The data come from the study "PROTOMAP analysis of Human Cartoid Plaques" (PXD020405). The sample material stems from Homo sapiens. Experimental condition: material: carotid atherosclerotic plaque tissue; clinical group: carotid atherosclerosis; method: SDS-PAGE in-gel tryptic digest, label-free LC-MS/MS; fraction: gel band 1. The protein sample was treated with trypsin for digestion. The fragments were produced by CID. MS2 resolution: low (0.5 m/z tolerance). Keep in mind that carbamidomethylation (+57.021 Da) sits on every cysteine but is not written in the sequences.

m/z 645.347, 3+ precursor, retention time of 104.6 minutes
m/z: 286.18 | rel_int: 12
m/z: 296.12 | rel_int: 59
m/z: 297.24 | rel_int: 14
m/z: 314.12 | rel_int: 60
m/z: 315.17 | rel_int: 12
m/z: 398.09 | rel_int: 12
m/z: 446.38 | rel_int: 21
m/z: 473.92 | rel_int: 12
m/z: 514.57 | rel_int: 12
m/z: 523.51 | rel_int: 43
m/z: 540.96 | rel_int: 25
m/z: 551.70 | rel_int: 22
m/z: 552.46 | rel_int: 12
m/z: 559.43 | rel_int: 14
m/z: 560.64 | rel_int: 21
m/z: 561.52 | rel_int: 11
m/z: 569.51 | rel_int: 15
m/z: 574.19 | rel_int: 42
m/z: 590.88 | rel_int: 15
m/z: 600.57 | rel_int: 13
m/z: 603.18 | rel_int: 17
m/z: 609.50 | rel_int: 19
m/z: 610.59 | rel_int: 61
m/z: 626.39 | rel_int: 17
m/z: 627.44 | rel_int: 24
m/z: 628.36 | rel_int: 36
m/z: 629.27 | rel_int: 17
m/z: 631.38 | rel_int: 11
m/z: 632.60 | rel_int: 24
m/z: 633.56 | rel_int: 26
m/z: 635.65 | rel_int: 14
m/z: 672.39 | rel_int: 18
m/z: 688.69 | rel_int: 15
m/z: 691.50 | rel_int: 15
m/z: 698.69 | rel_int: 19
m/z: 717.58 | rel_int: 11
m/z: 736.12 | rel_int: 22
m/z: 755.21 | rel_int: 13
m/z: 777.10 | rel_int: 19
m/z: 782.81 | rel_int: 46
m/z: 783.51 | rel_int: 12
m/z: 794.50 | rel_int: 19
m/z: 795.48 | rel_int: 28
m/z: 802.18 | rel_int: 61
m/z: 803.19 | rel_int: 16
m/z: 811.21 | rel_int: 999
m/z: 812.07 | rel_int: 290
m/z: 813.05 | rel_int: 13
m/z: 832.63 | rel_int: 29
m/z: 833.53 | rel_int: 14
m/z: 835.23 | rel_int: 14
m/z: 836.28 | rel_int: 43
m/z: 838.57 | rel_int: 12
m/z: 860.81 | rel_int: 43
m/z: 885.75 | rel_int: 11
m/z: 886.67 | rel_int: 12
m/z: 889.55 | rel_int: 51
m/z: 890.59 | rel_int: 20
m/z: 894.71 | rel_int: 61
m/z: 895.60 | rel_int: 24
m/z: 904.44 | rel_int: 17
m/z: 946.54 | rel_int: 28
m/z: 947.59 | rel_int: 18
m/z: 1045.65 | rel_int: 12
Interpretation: [+27.9949]-VSVPTHPEAVGDASLTVVK
Probability: 0.80
Other contenders: none
Labelled peaks: 296.12 = b3-H2O, 314.12 = b3, 446.38 = y4, 523.51 = b10++, 628.36 = y6-H2O, 629.27 = y6-H2O isotope, 795.48 = b16++, 811.21 = y16++, 832.63 = y8, 833.53 = y8 isotope, 860.81 = y17++, 889.55 = y9, 890.59 = y9 isotope, 894.71 = b18++, 946.54 = b9, 947.59 = b9 isotope